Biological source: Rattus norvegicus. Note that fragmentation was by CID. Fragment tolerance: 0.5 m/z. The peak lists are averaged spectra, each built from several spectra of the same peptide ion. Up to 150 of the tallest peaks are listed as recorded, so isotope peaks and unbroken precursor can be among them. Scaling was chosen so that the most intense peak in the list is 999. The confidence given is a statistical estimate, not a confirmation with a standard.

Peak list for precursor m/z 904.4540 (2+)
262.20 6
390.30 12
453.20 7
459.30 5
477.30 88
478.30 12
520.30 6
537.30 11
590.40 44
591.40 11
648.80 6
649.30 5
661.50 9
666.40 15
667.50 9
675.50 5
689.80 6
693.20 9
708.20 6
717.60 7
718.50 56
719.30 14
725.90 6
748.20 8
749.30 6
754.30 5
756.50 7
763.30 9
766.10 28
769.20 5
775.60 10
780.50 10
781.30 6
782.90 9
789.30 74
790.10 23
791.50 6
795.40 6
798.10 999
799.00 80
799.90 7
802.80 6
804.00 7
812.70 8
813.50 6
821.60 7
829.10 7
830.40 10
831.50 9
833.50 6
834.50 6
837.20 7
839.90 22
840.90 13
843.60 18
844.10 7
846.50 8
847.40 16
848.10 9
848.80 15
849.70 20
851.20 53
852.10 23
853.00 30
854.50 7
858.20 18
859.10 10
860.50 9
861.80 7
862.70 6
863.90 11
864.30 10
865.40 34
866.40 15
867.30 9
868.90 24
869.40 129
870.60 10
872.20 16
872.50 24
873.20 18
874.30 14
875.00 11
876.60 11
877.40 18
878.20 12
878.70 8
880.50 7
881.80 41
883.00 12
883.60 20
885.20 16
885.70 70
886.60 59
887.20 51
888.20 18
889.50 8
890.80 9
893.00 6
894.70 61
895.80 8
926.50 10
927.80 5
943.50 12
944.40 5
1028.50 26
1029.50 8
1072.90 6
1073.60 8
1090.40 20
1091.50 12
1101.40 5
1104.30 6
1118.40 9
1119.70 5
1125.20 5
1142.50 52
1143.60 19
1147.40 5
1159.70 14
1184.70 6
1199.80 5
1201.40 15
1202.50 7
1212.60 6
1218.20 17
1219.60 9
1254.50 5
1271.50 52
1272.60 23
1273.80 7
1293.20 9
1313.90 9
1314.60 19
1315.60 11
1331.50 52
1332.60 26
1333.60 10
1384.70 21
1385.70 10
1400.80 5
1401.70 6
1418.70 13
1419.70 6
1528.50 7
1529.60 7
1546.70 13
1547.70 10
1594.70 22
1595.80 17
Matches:
  NVPLLENYM(ox)GALSQSR: 0.99
Modified residues: oxidation on M9
Calculated monoisotopic mass: 1806.8934 Da
Matched intensity: 47%
Order not fixed by the main ion series: N1-V2, P3-L4, G10-A11, S13-R16
Fragment annotation: 477.30: y(4), 478.30: y(4) isotope, 590.40: y(5), 591.40: y(5) isotope, 718.50: y(7), 798.10: y(14)++, 865.40: y(8), 866.40: y(8) isotope, 1028.50: y(9), 1029.50: y(9) isotope, 1090.40: b(9), 1091.50: b(9) isotope, 1142.50: y(10), 1143.60: y(10) isotope, 1271.50: y(11), 1272.60: y(11) isotope, 1331.50: b(12), 1332.60: b(12) isotope, 1384.70: y(12), 1385.70: y(12) isotope, 1594.70: y(14), 1595.80: y(14) isotope